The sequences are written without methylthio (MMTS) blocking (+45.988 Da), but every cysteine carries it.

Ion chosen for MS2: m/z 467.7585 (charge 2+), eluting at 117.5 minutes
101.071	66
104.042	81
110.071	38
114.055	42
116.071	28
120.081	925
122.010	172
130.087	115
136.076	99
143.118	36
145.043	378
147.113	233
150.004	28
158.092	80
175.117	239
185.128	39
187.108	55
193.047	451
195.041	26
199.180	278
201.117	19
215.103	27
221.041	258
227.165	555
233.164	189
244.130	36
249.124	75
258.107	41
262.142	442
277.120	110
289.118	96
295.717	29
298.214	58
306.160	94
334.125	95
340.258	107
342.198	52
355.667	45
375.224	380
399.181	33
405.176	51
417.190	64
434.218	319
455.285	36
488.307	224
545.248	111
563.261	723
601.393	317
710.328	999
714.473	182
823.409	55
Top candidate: CALLILDK [secure]
Mods: only the fixed ones
Molecular formula: C41H75N9O11S2
Calculated monoisotopic mass: 933.5027 Da
Mass error: -0.3 ppm
Intensity explained: 34%
Cleavages seen: 6 of 7
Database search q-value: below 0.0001
Protein: Serine/threonine-protein phosphatase 6 regulatory ankyrin repeat subunit B (ANKRD44, Q5F478)
Residues: 918-925
Measured neutral mass: 933.502 Da
Identified fragments:
a1	122.01
y1-NH3	130.09
y1	147.11
a2	193.05
b2	221.04
y2-H2O	244.13
y2	262.14
internal ALL	298.21
b3	334.13
internal LLI	340.26
y3	375.22
internal LILD	455.29
y4	488.31
y5	601.39
y6	714.47

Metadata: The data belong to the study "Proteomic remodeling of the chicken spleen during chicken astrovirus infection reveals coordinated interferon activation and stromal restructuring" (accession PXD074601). The material is from Gallus gallus. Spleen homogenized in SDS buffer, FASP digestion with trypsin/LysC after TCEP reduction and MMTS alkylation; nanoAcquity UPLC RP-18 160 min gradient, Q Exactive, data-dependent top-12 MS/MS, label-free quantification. Sample conditions: strain: specific-pathogen-free White Leghorn; material: spleen; time: 4 days post-infection. Cleavage enzyme: trypsin. Spectrometer: Q Exactive.